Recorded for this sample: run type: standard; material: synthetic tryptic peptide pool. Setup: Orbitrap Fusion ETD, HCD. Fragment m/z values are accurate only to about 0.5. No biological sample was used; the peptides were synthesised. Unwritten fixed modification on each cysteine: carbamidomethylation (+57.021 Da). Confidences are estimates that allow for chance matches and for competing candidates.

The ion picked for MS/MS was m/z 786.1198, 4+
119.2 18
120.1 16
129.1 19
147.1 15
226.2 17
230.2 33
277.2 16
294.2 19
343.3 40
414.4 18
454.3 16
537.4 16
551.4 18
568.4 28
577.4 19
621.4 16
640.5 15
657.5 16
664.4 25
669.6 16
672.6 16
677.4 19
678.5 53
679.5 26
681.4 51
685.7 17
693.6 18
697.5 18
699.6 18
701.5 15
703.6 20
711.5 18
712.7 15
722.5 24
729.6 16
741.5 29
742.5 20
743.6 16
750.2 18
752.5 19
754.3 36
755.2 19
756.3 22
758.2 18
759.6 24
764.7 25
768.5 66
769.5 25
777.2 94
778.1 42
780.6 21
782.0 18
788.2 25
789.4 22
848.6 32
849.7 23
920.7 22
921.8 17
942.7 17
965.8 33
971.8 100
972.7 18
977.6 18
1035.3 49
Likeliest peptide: TQSEDRVELDSQSPHDEDPQAVTYAPVK
Est. probability: 0.90
Formula: C132H205N37O52 | Precursor error: -1.1 ppm | Bonds covered: 11 of 27 | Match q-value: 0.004 | Measured neutral mass: 3140.450 Da | Termini: one end was not made by the enzyme | Residues whose order the peaks leave open: T1-Q2, E4-E17, P19-Q20, P26-V27
Peak annotations: 971.8 -> y26^3, 777.2 -> y7, 678.5 -> y6, 1035.3 -> b18^2, 778.1 -> y7 iso1, 343.3 -> y3, 230.2 -> b2, 848.6 -> y8, 679.5 -> y6 iso1, 577.4 -> y5, 129.1 -> y1-H2O, 977.6 -> b17^2, 414.4 -> y4, 942.7 -> y25^3, 537.4 -> y10^2, 147.1 -> y1